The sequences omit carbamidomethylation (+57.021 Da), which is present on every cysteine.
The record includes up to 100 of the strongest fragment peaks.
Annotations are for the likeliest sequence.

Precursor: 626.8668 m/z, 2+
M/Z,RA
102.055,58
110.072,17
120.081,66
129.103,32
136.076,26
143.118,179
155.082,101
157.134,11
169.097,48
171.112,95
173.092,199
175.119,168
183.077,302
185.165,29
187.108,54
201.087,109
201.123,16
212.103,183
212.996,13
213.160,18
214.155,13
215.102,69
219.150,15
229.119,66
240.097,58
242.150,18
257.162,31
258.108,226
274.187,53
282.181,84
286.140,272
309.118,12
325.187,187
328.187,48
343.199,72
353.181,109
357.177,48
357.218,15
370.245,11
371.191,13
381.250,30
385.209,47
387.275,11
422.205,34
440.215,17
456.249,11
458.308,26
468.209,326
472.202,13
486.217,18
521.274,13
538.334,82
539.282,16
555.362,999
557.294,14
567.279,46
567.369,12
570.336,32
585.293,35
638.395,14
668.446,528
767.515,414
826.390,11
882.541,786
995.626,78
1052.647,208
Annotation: 102.06 is a(1); 143.12 is internal-GL-28; 169.10 is internal-PA; 171.11 is internal-GL; 173.09 is a(2); 175.12 is y(1); 183.08 is b(2)-18; 185.17 is internal-VI-28; 187.11 is internal-DV-28; 201.09 is b(2); 201.12 is internal-LD-28; 213.16 is internal-VI; 215.10 is internal-DV; 229.12 is internal-LD; 240.10 is b(3)-18; 242.15 is internal-AGL; 257.16 is y(2)-17; 258.11 is b(3); 274.19 is y(2); 282.18 is internal-IPA; 286.14 is internal-GLD; 328.19 is internal-LDV; 343.20 is a(4); 353.18 is b(4)-18; 357.18 is internal-AGLD; 370.25 is y(3)-17; 371.19 is b(4); 381.25 is internal-VIPA; 385.21 is internal-GLDV; 387.28 is y(3); 458.31 is y(4); 468.21 is b(5)-18; 486.22 is b(5); 538.33 is y(5)-17; 555.36 is y(5); 557.29 is a(6); 567.28 is b(6)-18; 585.29 is b(6); 668.45 is y(6); 767.52 is y(7); 882.54 is y(8); 995.63 is y(9); 1052.65 is y(10)
Likeliest peptide: EAGLDVIPAIVR (firm, 99%)
Chemical formula: C56H97N15O17
Monoisotopic mass: 1251.7187 Da
Intensity explained: 88%
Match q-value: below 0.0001
Precursor neutral mass: 1251.719 Da
Stretches of unproven order: E1-A2

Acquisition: Taxonomy: Microbacterium sp. Sample conditions: strain: HG3. Protease for the digest: trypsin. MS/MS acquired on Q Exactive HF.